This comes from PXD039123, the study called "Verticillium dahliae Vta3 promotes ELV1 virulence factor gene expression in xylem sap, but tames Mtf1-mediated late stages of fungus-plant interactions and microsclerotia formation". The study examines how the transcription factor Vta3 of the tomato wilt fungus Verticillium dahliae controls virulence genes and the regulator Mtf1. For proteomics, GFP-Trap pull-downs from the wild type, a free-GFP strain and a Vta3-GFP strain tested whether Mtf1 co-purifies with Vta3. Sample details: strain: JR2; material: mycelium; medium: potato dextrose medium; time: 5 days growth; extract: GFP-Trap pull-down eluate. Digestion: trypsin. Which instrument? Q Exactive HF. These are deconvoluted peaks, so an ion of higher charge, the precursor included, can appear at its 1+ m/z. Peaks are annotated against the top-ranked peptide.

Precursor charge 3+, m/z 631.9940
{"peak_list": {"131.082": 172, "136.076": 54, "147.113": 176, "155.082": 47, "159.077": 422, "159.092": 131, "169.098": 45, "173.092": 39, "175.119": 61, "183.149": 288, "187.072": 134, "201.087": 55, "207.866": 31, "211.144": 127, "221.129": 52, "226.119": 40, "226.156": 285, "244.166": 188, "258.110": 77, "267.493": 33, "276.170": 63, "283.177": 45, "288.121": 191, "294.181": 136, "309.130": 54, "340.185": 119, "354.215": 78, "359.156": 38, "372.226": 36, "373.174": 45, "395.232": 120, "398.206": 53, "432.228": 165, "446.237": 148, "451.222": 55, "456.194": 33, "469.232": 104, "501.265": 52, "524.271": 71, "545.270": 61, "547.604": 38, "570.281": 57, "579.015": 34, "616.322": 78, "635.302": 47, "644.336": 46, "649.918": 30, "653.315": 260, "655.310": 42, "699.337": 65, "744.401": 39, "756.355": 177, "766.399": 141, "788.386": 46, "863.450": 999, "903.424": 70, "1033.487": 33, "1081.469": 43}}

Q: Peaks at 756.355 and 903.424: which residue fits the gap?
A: Observed difference: 147.069. Matching residue: phenylalanine (F). Residue mass: 147.068.

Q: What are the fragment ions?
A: 147.113 -> y1 | 294.181 -> y2 | 395.232 -> y3 | 524.271 -> y4 | 653.315 -> y5 | 766.399 -> y6 | 863.450 -> y7 | 432.228 -> y7 2+ | 159.077 -> b2 | 288.121 -> b3 | 359.156 -> b4 | 756.355 -> b8 | 903.424 -> b9 | 276.170 -> y2-H2O | 635.302 -> y5-H2O | 131.082 -> a2 | 155.082 -> GP internal | 173.092 -> EA-CO internal | 183.149 -> PL-CO internal | 187.072 -> GE internal | 201.087 -> EA internal | 211.144 -> PL internal | 226.119 -> AGP internal | 226.156 -> PK internal | 258.110 -> GEA internal | 283.177 -> GPK internal | 340.185 -> PLE internal | 354.215 -> AGPK internal | 398.206 -> GPKD internal | 469.232 -> PLEE internal | 570.281 -> PLEET internal

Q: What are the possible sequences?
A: TGEAGPKDFKPLEETFK [99%]

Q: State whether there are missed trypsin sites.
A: Yes; the enzyme missed 1, after K7.

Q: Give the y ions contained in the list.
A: y1, y2, y3, y4, y5, y6 and y7.

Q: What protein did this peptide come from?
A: Nitroreductase domain-containing protein (BJF96_g9253, A0A2J8DG38), residues 185 to 201.

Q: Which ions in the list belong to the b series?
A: b2, b3, b4, b8 and b9.